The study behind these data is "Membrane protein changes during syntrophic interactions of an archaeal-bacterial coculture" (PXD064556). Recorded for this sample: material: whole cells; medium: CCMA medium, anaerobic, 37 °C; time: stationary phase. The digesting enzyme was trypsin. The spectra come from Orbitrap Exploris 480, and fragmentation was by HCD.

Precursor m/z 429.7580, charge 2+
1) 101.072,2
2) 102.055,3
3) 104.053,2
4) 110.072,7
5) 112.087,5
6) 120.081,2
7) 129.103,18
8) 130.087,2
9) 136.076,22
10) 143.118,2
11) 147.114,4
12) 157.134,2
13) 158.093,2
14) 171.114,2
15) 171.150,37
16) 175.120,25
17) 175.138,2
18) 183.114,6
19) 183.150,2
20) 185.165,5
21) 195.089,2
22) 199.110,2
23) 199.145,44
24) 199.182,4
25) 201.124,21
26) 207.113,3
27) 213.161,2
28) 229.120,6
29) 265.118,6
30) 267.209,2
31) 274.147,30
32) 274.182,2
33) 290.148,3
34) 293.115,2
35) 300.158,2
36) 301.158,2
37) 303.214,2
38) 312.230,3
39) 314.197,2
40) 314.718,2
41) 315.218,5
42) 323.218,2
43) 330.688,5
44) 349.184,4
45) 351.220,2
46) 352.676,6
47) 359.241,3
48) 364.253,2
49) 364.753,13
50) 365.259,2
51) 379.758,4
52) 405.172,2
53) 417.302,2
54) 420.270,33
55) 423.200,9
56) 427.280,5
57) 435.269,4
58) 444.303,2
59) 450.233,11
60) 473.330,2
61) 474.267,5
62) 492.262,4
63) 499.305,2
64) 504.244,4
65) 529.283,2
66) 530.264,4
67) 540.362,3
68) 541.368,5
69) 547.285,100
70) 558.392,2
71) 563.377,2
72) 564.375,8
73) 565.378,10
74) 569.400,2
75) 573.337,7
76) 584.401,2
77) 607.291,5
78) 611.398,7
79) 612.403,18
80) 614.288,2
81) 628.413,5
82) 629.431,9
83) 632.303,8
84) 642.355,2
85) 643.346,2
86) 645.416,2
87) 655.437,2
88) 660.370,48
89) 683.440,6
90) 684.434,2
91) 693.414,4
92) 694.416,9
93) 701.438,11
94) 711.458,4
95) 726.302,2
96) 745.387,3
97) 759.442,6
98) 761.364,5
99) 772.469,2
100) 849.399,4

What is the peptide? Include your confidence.
VVLPTSSR (firm, 99%)

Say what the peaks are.
175.12 (y1) | 349.18 (y3) | 450.23 (y4) | 547.29 (y5) | 274.15 (y5++) | 660.37 (y6) | 330.69 (y6++) | 759.44 (y7) | 199.15 (b2) | 312.23 (b3) | 158.09 (y1-NH3) | 530.26 (y5-NH3) | 642.36 (y6-H2O) | 643.35 (y6-NH3) | 171.15 (a2) | 171.11 (int PT-CO) | 185.17 (int VL-CO) | 199.11 (int PT) | 213.16 (int VL) | 112.09 (immonium R-NH3)

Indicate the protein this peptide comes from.
Rhodanese-like domain protein (DVU_1368, Q72CB5, Nitratidesulfovibrio vulgaris), residues 83 to 90.

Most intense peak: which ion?
The identity of the m/z 547.285 peak is y5: the last 5 residues (PTSSR), charge 1+.